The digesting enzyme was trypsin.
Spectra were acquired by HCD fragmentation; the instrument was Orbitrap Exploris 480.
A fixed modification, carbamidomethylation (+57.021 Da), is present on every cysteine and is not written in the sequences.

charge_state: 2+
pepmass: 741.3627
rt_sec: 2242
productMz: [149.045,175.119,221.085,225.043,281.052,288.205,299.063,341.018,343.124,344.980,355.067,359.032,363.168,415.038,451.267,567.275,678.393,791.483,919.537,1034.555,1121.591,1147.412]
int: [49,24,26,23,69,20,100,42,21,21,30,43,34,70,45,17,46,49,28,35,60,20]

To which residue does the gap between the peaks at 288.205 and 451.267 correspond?
They sit 163.062 apart, and that matches tyrosine (Y) (residue mass 163.063).

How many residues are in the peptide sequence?
Peptide length = 13 residues.

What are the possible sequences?
  SGSESDQLNIYIR | 99%

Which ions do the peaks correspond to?
1121.591 is y9, 791.483 is y6, 678.393 is y5, 451.267 is y3, 1034.555 is y8, 919.537 is y7, 175.119 is y1, 343.124 is b4-H2O, 288.205 is y2

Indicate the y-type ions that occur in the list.
y1, y2, y3, y5, y6, y7, y8 and y9.